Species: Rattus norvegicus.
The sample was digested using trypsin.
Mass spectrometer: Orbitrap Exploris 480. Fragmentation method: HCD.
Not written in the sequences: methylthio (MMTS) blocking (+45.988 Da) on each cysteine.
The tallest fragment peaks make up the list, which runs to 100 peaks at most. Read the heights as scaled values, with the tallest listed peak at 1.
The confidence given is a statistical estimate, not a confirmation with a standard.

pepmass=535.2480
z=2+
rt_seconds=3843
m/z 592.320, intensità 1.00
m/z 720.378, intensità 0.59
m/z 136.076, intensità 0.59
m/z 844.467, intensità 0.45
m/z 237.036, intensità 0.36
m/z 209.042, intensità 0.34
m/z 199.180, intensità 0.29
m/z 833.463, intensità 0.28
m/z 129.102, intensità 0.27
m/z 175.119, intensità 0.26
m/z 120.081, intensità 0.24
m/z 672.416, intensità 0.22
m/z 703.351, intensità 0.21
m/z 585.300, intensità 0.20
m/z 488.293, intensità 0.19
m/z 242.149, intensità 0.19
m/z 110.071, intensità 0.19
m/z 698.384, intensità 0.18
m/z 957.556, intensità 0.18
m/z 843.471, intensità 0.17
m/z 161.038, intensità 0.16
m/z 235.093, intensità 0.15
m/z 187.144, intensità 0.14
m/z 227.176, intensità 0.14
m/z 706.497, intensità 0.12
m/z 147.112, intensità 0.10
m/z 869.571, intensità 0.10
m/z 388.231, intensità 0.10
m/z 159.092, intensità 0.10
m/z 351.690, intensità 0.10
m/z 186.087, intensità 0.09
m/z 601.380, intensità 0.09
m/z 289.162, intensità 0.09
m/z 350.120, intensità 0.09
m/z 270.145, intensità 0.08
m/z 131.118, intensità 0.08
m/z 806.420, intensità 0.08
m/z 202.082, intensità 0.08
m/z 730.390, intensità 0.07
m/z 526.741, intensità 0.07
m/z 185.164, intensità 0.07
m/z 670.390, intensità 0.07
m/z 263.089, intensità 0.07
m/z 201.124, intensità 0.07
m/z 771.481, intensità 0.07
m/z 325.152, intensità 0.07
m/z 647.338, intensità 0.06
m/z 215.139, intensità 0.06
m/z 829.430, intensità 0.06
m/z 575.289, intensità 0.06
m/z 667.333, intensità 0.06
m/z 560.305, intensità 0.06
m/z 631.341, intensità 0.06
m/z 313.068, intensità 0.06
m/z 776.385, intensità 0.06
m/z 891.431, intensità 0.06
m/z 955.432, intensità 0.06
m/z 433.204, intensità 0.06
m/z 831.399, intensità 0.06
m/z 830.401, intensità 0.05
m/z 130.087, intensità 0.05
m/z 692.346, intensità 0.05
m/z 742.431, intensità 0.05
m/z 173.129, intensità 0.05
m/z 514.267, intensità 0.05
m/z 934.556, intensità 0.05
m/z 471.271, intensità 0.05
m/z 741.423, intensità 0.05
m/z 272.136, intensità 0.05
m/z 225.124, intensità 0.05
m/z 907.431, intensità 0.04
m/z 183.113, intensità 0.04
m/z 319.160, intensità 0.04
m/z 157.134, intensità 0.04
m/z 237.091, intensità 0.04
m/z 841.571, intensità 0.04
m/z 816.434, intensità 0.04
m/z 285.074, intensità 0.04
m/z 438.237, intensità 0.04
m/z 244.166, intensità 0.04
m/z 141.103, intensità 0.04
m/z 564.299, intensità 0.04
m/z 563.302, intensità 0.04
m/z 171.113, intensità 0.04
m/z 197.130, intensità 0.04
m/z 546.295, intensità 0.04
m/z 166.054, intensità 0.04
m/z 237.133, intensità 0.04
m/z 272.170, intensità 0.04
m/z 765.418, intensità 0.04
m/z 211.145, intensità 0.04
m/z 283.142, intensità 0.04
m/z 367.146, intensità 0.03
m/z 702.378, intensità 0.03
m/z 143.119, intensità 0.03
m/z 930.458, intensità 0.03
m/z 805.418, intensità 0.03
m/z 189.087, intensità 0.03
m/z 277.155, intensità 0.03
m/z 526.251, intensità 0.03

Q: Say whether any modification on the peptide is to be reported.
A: The answer is no.

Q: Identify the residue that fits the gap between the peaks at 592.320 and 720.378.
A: Observed 128.058, residue mass 128.059, matched to glutamine (Q).

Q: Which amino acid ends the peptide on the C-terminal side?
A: Arginine (R).

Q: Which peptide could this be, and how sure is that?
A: SCLQGFVNR
Confidence: 0.99
Other contenders: nothing close

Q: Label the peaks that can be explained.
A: {"175.119": "y1", "289.162": "y2", "388.231": "y3", "592.320": "y5", "720.378": "y6", "833.463": "y7", "237.036": "b2", "350.120": "b3", "272.136": "y2-NH3", "575.289": "y5-NH3", "703.351": "y6-NH3", "816.434": "y7-NH3", "209.042": "a2", "526.741": "parent-NH3++", "120.081": "Imm-F"}

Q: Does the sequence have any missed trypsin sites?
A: The peptide contains none.

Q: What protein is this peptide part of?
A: RGD1565685 protein (Cxhxorf38, B1WBZ6), residues 30 to 38.

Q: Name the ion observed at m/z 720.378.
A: Ion y6 is the peak at m/z 720.378: the last 6 residues (QGFVNR), charge 1+.